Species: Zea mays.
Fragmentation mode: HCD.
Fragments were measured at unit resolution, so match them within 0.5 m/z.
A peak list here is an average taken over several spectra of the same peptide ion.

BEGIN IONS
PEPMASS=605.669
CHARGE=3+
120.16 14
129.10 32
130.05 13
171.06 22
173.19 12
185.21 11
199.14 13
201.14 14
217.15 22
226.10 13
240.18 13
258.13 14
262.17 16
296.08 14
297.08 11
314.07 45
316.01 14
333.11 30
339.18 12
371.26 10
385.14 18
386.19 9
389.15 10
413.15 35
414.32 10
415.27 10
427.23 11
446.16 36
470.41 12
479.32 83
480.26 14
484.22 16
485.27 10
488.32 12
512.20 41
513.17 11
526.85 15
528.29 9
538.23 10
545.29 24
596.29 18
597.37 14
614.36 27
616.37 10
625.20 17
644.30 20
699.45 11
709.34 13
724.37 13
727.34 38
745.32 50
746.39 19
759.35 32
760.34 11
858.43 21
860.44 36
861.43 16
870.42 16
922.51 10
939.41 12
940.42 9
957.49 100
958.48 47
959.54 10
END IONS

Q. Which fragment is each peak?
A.
mz,ion
129.10,y1-H2O
258.13,b2
262.17,y2
333.11,y3
446.16,y4
479.32,y9++
484.22,b5-NH3
528.29,y5-NH3
545.29,y5
596.29,b6-H2O
614.36,b6
644.30,y6
727.34,b7-H2O
745.32,b7
746.39,b7 iso1
759.35,y7
760.34,y7 iso1
858.43,b8
860.44,y8
861.43,y8 iso1
957.49,y9
958.48,y9 iso1

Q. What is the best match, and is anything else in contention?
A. EKGVSLMLPTDVVIADK 0.98

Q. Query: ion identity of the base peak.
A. m/z 957.49 is labelled y9, which refers to the last 9 residues (PTDVVIADK), charge 1+.

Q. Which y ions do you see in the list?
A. y2, y3, y4, y5, y6, y7, y8 and y9.